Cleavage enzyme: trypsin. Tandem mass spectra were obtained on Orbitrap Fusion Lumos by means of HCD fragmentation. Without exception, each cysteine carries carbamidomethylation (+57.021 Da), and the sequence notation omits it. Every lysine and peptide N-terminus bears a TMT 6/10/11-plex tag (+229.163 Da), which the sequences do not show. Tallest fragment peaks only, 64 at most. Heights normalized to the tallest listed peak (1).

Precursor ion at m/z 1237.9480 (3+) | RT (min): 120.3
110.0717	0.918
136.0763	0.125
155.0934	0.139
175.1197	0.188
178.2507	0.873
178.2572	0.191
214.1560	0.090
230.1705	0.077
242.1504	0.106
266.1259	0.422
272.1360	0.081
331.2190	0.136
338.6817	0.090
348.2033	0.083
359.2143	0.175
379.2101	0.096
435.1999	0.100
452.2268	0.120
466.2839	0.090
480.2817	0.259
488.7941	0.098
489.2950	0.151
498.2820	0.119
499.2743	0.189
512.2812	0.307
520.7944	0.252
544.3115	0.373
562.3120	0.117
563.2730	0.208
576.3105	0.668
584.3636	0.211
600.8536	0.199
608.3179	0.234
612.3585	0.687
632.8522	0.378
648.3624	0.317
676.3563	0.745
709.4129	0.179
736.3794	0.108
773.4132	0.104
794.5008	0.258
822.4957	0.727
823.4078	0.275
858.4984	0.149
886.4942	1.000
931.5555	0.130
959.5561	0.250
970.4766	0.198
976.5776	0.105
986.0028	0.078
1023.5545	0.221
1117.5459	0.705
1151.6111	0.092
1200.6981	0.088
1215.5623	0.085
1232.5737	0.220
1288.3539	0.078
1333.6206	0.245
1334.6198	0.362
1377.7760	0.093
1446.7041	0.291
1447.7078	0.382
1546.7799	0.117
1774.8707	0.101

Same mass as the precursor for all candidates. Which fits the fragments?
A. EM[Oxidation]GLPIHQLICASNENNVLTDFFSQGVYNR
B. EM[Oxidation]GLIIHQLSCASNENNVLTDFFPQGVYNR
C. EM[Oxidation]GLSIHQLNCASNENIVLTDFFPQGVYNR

Answer: A
Matched b and y ions per candidate: 21 for A, 7 for B and 7 for C.

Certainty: 99%
Peak annotations:
110.0717 Imm-H
136.0763 Imm-Y
175.1197 y1+
214.1560 int(QL-CO)
230.1705 intact tag
242.1504 int(QL)
266.1259 int(HQ)
272.1360 y2-NH3+
331.2190 a1+
348.2033 int(PIH)
359.2143 b1+
379.2101 int(IHQ)
435.1999 y3-NH3+
452.2268 y3+
499.2743 b3-CH4SO+
512.2812 b7++
563.2730 b3+
576.3105 b8++
608.3179 y5+
612.3585 b4-CH4SO+
632.8522 b9++
648.3624 a4+
676.3563 b4+
709.4129 b5-CH4SO+
736.3794 y6+
773.4132 b5+
822.4957 b6-CH4SO+
823.4078 y7+
858.4984 a6+
886.4942 b6+
959.5561 b7-CH4SO+
970.4766 y8+
1023.5545 b7+
1117.5459 y9+
1151.6111 b8+
1200.6981 b9-CH4SO+
1232.5737 y10+
1333.6206 y11+
1334.6198 y11+ M+1
1377.7760 b10+
1446.7041 y12+
1447.7078 y12+ M+1